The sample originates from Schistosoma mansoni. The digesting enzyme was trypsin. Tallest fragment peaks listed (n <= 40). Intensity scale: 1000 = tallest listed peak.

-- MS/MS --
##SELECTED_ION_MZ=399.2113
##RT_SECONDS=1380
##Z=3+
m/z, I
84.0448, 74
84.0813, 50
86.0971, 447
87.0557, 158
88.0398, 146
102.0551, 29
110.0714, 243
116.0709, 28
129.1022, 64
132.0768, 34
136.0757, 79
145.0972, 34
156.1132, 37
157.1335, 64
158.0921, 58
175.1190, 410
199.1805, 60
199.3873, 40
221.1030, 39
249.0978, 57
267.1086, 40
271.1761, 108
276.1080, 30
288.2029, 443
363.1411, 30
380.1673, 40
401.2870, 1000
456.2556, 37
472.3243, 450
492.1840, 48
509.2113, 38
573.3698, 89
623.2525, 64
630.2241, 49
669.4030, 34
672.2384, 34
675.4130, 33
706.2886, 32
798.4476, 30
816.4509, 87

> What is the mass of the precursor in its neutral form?
A neutral mass of 1194.612 Da follows from (m/z − 1.00728) × 3.

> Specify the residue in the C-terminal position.
Arginine [R].

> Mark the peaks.
175.1190 [y1], 288.2029 [y2], 401.2870 [y3], 472.3243 [y4], 573.3698 [y5], 816.4509 [y7], 380.1673 [b3], 509.2113 [b4], 623.2525 [b5], 158.0921 [y1-NH3], 271.1761 [y2-NH3], 669.4030 [y6-H2O], 798.4476 [y7-H2O], 363.1411 [b3-NH3], 492.1840 [b4-NH3], 706.2886 [b6-H2O], 87.0557 [a1], 249.0978 [internal HE-H2O], 267.1086 [internal HE], 84.0448 [imm(E-H2O)], 86.0971 [imm(L/I)], 102.0551 [imm(E)], 110.0714 [imm(H)]

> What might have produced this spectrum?
NQHENTALLR
Match confidence: almost certain
Not ruled out: none found

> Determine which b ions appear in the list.
b3, b4 and b5.

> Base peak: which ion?
m/z 401.2870 represents y3, namely the last 3 residues (LLR), charge 1+.

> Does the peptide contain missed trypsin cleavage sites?
Zero.

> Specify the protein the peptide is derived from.
Large ribosomal subunit protein eL33 (G4LY60), residues 37 to 46.